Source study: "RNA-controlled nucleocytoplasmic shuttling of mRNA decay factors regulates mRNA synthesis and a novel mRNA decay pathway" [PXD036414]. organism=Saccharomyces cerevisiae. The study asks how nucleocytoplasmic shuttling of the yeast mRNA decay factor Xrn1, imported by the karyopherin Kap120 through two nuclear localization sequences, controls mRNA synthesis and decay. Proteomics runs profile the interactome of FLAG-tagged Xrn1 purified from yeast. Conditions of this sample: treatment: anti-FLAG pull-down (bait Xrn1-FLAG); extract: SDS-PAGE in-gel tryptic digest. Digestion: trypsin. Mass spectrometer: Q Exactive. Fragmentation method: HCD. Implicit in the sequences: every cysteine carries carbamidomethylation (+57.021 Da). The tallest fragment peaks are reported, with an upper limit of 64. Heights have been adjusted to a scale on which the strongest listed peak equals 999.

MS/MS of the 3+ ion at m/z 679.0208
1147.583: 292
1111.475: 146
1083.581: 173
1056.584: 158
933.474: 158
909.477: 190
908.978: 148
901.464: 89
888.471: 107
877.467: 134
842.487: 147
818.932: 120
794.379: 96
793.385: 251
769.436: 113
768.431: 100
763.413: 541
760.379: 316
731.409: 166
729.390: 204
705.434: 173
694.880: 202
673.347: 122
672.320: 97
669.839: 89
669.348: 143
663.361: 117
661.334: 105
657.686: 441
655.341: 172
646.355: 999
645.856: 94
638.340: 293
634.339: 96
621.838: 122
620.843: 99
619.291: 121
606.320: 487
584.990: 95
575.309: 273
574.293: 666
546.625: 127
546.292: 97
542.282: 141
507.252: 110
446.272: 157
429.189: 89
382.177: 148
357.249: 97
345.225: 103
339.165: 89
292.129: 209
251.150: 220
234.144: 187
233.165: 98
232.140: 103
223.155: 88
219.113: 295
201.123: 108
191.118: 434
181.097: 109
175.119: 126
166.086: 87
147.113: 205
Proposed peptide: AFYQHLKPGSLM[Oxidation]AETIGR (prob. 0.99)
Modified residues: oxidation on M12
Chemical formula: C91H143N25O26S
Backbone bonds with an ion: 14 of 17
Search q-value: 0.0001
From protein: Superkiller protein 3 (SKI3, P17883)
Location: 144-161
Neutral mass: 2034.041 Da
Stretches of unproven order: P8-L11
Peak labels:
646.355 → y6
574.293 → y11++
763.413 → y14++
606.320 → y16+++
657.686 → precursor-CH4SO+++
191.118 → a2
760.379 → b6
219.113 → b2
638.340 → y12++
1147.583 → y11
575.309 → y5
793.385 → y7
251.150 → internal-HL
292.129 → internal-YQ
729.390 → y7-CH4SO
694.880 → y13++
909.477 → y16++ iso1
1083.581 → y11-CH4SO
655.341 → y17+++
731.409 → y14-CH4SO++
446.272 → y4
908.978 → y16++
382.177 → b3
175.119 → y1
673.347 → precursor-NH3+++
621.838 → b11++
818.932 → y15-NH3++
201.123 → internal-SL
888.471 → b7
232.140 → y2
345.225 → y3
429.189 → internal-YQH
223.155 → internal-HL-CO